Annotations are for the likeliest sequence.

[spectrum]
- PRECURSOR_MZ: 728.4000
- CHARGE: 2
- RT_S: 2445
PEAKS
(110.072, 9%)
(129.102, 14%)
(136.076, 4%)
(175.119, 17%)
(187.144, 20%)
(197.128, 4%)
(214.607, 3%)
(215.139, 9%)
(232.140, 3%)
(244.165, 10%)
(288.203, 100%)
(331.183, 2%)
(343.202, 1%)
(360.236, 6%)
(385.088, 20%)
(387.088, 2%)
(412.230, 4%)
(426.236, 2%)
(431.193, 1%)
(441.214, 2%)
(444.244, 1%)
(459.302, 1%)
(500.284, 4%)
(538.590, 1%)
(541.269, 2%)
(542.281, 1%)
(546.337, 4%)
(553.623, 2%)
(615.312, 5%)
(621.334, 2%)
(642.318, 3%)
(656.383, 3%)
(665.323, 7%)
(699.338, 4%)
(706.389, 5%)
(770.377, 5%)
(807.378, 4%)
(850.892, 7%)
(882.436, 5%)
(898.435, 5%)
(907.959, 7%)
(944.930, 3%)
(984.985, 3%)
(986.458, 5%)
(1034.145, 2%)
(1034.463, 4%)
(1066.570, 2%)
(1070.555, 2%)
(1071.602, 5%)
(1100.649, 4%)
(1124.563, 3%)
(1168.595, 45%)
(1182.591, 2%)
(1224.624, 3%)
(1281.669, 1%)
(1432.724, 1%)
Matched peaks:
175.119 → y(1)
187.144 → a(2)
197.128 → b(2)-H2O
215.139 → b(2)
244.165 → a(3)
288.203 → y(2)
426.236 → b(5)-H2O
444.244 → b(5)
500.284 → y(4)
621.334 → y(11)^2+
656.383 → y(5)
882.436 → y(7)-NH3
1066.570 → y(9)-NH3
1168.595 → b(11)
1224.624 → y(11)-NH3
1281.669 → b(12)
Proposed peptide: TLGTAINERPDLR
Assignment confidence: firm, 99%
PTMs: none
Precursor error: +0.9 ppm
Matched intensity: 58%
Backbone bonds with an ion: 6 of 12
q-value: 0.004
Species: Mus musculus
Measured neutral mass: 1454.785 Da
Order taken from the database: T1-L2, G3-A5, I6-E8, P10-D11
Likely co-fragmented peptide: ITTTFGEHLNAVQASAEHQK [z=3] - y(3) 412.230, y(4) 541.269, y(6) 699.338, y(7) 770.377, y(8) 898.435, y(11) 1182.591, y(13) 1432.724

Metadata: Organism of origin: Mus musculus. Conditions of this sample: material: nuclear extract; extract: GFP-trap immunoprecipitate. The digestion used trypsin. Run on Q Exactive HF-X, fragmented with HCD.